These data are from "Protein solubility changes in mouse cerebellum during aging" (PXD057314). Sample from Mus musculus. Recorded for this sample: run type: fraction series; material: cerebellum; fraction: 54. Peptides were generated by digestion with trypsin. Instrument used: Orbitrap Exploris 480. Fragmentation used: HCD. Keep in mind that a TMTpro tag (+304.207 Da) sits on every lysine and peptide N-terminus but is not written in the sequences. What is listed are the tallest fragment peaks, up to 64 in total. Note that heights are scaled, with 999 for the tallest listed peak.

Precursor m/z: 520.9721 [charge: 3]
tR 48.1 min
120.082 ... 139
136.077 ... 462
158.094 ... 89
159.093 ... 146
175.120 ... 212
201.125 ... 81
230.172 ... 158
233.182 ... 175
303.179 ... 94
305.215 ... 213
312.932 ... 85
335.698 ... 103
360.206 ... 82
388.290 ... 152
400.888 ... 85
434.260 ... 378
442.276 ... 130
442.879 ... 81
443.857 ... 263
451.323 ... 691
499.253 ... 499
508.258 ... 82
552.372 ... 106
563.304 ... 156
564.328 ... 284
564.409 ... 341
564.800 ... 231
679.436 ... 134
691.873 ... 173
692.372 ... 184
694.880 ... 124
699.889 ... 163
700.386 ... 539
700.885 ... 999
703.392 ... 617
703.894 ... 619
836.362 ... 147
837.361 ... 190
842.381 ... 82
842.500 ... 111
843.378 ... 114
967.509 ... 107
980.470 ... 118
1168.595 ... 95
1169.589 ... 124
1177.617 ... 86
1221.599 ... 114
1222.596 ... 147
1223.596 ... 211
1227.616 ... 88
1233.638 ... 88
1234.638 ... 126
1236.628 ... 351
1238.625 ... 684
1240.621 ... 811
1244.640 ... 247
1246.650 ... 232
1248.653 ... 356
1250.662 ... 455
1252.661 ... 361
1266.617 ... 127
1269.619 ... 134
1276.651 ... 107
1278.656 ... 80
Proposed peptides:
1) EERYDLK: 99%
Mass error: +9.0 ppm
Intensity explained: 23%
Measured neutral mass: 1559.894 Da
Residues the ladder does not order: none
Assignments:
451.32,y1
564.41,y2
679.44,y3
842.50,y4
564.33,y6(2+)
434.26,b1
563.30,b2
360.21,b3(2+)
499.25,b5(2+)
980.47,b5-NH3
136.08,Y immonium
305.22,intact tag